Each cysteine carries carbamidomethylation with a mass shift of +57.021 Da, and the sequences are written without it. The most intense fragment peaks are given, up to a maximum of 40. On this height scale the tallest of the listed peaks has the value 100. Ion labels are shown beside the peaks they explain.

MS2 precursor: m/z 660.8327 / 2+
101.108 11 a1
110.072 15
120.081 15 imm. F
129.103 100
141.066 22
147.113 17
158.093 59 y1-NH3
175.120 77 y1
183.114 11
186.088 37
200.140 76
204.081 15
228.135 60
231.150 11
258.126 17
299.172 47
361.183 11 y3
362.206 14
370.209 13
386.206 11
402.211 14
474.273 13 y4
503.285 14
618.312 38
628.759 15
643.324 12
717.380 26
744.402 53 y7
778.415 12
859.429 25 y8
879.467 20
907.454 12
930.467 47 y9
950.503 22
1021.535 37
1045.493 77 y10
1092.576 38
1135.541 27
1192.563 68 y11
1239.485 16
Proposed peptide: KFDADGNVIGER
ID confidence: 0.99
PTMs: none
Formula: C56H89N17O20
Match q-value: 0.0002
Source protein: NAD-specific glutamate dehydrogenase (gdhB2, A0ABY3Z564)
Species: Streptomyces rimosus
Measured neutral mass: 1319.651 Da

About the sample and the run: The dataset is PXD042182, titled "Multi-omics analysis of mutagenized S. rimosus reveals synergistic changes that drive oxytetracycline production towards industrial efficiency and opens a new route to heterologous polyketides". The sample under study is from Streptomyces rimosus subsp. rimosus. The sample: material: cells. The enzyme used for digestion was trypsin. Instrument: Q Exactive HF. Multiply charged fragments may be listed at their singly charged m/z, since the data were charge-deconvoluted.